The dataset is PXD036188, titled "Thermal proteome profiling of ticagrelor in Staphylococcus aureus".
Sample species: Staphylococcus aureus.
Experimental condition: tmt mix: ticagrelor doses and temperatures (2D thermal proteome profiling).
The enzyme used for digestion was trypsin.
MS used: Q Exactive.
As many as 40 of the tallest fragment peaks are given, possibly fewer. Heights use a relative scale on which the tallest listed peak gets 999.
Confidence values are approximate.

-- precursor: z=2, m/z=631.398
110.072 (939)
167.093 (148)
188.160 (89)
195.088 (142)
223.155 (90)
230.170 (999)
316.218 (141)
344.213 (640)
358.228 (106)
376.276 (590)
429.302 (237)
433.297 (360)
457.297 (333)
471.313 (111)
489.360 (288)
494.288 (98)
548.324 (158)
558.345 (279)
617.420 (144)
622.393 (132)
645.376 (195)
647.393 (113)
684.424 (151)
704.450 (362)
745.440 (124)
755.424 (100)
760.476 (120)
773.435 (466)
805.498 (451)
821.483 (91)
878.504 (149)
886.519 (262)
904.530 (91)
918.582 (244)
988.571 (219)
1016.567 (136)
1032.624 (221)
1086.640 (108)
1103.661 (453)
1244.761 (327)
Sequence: [TMT6plex]-NLTSQIK[TMT6plex]
P(correct): 99%
Modifications: a TMT 6/10/11-plex tag on the N-terminus and a TMT 6/10/11-plex tag on K7 | Molecular formula: C50[13C]8H102N12[15N]2O16 | Theoretical neutral mass: 1260.7807 Da | Protein: Protein map (map, Q99QS1) | Residues: 298-304 | Observed mass: 1260.781 Da | Stretches of unproven order: none
Annotated peaks:
230.170,tag ion
344.213,b1
376.276,y1
773.435,b5
805.498,y5
704.450,y4
457.297,b2
489.360,y2
558.345,b3
886.519,b6
918.582,y6
429.302,a2
645.376,b4
617.420,y3
316.218,a1
622.393,precursor-H2O++
745.440,a5
755.424,b5-H2O